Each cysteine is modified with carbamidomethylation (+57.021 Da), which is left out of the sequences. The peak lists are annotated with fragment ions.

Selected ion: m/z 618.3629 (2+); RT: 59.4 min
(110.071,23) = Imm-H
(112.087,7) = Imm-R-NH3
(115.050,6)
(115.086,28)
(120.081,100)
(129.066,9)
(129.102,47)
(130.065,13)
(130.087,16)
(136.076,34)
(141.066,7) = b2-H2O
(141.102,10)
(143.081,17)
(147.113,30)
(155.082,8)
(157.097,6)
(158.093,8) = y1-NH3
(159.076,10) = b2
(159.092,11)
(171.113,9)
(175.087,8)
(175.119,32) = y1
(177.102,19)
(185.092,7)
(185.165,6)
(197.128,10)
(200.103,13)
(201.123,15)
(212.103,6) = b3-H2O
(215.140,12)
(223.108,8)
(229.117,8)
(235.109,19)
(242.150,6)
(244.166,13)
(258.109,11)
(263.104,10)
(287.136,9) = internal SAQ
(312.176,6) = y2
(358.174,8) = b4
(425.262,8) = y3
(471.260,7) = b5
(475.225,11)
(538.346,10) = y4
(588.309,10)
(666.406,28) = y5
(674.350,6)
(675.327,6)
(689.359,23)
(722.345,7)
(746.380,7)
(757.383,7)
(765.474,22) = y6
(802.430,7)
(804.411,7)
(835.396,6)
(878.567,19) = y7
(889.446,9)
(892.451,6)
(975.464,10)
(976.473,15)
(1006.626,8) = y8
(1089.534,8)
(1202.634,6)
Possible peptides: {"ASAQLVQILHR": "99%"}
Elemental formula: C54H94N18O15
Calculated monoisotopic mass: 1234.7146 Da
Intensity explained: 25%
Observed mass: 1234.711 Da
Peptide ends: one end was not made by the enzyme
Residues whose order the peaks leave open: A1-S2

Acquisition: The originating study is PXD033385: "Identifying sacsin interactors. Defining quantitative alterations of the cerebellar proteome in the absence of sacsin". Organisms in this study: Homo sapiens and Mus musculus. Conditions of this sample: strain: C57BL/6; material: cerebellum; genotype: wild type; extract: whole tissue lysate (8 M urea); method: Orbitrap Exploris 480. Proteolytic enzyme: trypsin. Dissociation method: HCD.